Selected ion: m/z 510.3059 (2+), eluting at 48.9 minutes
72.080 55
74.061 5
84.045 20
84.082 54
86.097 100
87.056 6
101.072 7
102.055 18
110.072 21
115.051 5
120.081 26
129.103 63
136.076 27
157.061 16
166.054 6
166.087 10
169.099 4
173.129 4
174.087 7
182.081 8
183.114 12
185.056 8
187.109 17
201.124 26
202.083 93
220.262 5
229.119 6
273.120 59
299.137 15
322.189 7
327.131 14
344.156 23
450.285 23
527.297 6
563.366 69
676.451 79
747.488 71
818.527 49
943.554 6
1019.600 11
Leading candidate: SNAAIIKRF (0.99)
PTMs: none; Formula: C46H78N14O12; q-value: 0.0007; Source protein: General transcription factor IIH subunit 1 (GTF2H1, P32780); Taxon: Homo sapiens; Order not fixed by the main ion series: S1-N2
Peak annotations: imm(K-17) = 84.082; imm(L/I) = 86.097; imm(N) = 87.056; imm(F) = 120.081; y1 = 166.087; a2 = 174.087; b2-17 = 185.056; b2 = 202.083; b3 = 273.120; y2 = 322.189; b4-17 = 327.131; b4 = 344.156; y3 = 450.285; y4 = 563.366; y5 = 676.451; y6 = 747.488; y7 = 818.527; p = 1019.600

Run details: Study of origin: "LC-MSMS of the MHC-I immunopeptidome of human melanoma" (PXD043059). This one is from Homo sapiens. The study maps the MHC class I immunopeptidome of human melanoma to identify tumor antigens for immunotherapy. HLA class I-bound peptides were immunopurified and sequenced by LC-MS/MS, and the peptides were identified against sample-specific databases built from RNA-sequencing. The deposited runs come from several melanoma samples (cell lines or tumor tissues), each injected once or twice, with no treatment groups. Sample conditions: extract: MHC class I immunoprecipitated peptides. There was no protease digestion in this experiment. Spectra were acquired on orbitrap.